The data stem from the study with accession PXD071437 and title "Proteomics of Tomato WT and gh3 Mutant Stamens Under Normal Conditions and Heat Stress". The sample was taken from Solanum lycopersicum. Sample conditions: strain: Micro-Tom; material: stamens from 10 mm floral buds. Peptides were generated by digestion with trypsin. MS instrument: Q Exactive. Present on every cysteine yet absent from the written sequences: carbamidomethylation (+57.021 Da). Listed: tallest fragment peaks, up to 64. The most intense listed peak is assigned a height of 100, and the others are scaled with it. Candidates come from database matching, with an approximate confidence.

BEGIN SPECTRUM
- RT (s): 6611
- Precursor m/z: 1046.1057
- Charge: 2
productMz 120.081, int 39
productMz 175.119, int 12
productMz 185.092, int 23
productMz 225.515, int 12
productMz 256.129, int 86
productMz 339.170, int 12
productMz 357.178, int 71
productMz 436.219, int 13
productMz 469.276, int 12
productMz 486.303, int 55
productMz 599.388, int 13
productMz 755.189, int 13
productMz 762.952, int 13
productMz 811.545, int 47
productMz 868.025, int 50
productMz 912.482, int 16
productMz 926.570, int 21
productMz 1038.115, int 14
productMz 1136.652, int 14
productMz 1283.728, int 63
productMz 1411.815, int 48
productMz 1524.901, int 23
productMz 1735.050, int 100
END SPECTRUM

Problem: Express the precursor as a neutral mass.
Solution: The value is 2090.197 Da, the product of (m/z − 1.00728) and 2.

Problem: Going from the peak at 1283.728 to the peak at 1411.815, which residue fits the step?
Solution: Delta = 128.087; match: lysine (K) (residue mass 128.095).

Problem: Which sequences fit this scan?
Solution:
1. [+42.0106]-AAATPLLKDELDIVIPTIR, 99%

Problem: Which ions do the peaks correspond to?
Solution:
175.119: y1
185.092: b2
256.129: b3
339.170: b4-H2O
357.178: b4
436.219: b5-H2O
469.276: y4-NH3
486.303: y4
599.388: y5
762.952: y13 2+
811.545: y7
868.025: y15 2+
926.570: y8
1283.728: y11
1411.815: y12
1524.901: y13
1735.050: y15

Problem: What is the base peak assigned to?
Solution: Peak m/z 1735.050 -> y15: the last 15 residues (PLLKDELDIVIPTIR), charge 1+.

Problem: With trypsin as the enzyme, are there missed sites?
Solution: The chain stayed uncut after K8, which makes 1.

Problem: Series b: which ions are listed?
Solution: b2, b3 and b4.